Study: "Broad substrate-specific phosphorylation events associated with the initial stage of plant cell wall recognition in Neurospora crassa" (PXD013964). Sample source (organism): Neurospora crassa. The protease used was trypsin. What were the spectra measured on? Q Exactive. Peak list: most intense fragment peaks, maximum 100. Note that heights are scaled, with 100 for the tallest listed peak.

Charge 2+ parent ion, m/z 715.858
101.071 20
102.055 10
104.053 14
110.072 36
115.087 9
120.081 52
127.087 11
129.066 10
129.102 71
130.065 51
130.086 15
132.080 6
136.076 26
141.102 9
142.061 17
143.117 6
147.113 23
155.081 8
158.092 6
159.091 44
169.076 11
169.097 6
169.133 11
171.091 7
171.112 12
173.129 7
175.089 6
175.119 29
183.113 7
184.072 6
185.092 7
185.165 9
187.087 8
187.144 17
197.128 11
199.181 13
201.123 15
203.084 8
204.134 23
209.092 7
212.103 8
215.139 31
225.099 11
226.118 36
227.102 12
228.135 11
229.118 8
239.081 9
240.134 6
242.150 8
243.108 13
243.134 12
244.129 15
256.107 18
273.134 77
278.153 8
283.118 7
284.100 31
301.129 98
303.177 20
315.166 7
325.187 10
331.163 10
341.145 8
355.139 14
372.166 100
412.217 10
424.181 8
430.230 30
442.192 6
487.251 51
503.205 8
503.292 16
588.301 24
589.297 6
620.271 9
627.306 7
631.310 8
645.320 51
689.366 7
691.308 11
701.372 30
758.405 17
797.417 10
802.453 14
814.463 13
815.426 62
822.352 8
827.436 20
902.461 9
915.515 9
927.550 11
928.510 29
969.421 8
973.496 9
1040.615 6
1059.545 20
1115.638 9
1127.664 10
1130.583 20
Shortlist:
#1 NWAMIGLGTGPEGK, firm, 99%
Modifications: none
Chemical formula: C63H99N17O19S
Monoisotopic mass: 1429.7024 Da
Share of listed intensity explained: 53%
Bonds covered: 11 of 13
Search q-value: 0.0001
Taxon: Neurospora crassa
Neutral mass: 1429.701 Da
Ions assigned: 102.055: immonium E, 104.053: immonium M, 127.087: internal GP-CO, 129.102: y1-H2O, 130.086: y1-NH3, 143.117: internal IG-CO, 147.113: y1, 155.081: internal GP, 159.091: immonium W, 171.112: internal IG, 175.089: internal AM-CO, 203.084: internal AM, 204.134: y2, 209.092: internal PE-H2O, 227.102: internal PE, 228.135: internal GLG, 273.134: a2, 283.118: b2-H2O, 284.100: b2-NH3, 301.129: b2, 315.166: y3-H2O, 341.145: internal GPEG, 355.139: b3-NH3, 372.166: b3, 412.217: y4-H2O, 430.230: y4, 487.251: y5, 503.205: b4, 588.301: y6, 627.306: y7-H2O, 645.320: y7, 758.405: y8, 797.417: y9-H2O, 815.426: y9, 928.510: y10, 1059.545: y11, 1130.583: y12